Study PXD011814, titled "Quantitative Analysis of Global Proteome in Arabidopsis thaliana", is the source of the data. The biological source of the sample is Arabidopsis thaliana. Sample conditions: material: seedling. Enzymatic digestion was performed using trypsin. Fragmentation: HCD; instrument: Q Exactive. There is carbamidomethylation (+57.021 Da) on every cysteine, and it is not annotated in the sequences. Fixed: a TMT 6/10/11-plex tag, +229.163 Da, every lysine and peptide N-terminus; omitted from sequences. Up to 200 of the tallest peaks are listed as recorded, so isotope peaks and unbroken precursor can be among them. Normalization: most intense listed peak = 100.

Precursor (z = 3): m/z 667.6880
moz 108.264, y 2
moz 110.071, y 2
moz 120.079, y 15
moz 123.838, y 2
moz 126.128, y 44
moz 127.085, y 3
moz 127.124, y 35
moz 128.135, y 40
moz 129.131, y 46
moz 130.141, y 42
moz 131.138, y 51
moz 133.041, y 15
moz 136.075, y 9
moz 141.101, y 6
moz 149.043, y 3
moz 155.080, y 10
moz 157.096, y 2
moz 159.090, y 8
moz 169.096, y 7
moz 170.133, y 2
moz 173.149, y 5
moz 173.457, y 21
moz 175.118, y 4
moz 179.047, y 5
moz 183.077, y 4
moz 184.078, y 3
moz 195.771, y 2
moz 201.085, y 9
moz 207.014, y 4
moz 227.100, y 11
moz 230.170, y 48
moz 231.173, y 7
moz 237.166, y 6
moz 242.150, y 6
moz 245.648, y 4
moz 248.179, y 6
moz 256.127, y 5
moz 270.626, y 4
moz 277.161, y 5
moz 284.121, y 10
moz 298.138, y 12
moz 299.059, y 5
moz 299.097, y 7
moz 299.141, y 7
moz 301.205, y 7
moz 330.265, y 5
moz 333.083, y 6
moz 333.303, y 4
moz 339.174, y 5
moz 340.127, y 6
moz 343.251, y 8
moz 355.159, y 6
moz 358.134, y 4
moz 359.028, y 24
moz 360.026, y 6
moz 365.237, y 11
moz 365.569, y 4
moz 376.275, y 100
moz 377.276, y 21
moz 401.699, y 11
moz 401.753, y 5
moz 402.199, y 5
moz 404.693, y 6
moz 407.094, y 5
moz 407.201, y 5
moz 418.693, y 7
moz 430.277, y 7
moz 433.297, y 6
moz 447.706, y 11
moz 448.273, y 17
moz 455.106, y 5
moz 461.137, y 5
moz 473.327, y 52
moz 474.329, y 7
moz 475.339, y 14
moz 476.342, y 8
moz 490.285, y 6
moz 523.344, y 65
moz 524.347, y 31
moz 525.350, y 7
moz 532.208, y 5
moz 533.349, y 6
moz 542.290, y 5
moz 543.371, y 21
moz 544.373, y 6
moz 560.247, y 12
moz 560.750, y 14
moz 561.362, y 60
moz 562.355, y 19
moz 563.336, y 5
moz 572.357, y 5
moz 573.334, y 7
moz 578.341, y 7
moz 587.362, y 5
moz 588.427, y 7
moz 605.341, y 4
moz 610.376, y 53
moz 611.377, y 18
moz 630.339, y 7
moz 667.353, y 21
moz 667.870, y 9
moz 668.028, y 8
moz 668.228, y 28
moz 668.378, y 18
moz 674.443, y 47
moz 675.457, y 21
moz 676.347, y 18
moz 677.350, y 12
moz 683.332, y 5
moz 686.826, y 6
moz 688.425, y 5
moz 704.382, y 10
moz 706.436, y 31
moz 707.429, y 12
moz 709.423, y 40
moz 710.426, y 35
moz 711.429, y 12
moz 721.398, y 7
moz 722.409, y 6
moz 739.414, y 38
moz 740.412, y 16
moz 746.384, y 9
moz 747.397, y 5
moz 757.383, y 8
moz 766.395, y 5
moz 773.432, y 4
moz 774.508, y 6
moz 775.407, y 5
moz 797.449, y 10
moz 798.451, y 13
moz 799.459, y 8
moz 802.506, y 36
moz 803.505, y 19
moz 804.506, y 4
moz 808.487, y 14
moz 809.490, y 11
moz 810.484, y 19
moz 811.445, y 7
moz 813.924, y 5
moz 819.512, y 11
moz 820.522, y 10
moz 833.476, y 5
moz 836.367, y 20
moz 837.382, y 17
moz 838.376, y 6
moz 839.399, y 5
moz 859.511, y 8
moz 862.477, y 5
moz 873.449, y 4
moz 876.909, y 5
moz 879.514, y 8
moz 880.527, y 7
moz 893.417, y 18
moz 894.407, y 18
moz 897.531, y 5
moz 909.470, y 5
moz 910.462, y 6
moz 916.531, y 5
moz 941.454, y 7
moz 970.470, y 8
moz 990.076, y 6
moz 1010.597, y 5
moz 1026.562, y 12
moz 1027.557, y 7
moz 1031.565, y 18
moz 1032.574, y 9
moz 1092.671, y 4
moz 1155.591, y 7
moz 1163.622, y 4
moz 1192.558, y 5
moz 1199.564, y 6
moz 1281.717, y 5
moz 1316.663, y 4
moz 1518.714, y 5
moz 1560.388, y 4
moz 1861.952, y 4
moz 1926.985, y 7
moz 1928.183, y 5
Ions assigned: y1 = 376.275, y2 = 523.344, y3 = 610.376, y4 = 739.414, y6 = 970.470, y9 = 1199.564, b1 = 301.205, b2 = 448.273, b3 = 561.362, b4 = 674.443, b5 = 802.506, b6 = 859.511, b7 = 916.531, b8 = 1031.565, y4-H2O = 721.398, a5 = 774.508, internal-GDC = 333.083, internal-QGGD = 358.134, immonium F = 120.079, immonium C(cam) = 133.041, tag ion = 230.170, reporter = 126.128, reporter = 127.124, reporter = 128.135, reporter = 129.131, reporter = 130.141, reporter = 131.138, tag ion+i = 231.173, y1+i = 377.276, y2+i = 524.347, y2+2i = 525.350, y3+i = 611.377, y4+i = 740.412, b5+i = 803.505, b5+2i = 804.506, b8+i = 1032.574
Suggested sequence: AFLLQGGDCAESFK
Certainty: near certain, 99%
Molecular formula: C84[13C]8H143N19[15N]2O26S; Calculated mass: 2000.0443 Da; Matched intensity: 43%; Bonds covered: 12 of 13; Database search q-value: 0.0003; Measured neutral mass: 2000.042 Da; Residues whose order the peaks leave open: C9-A10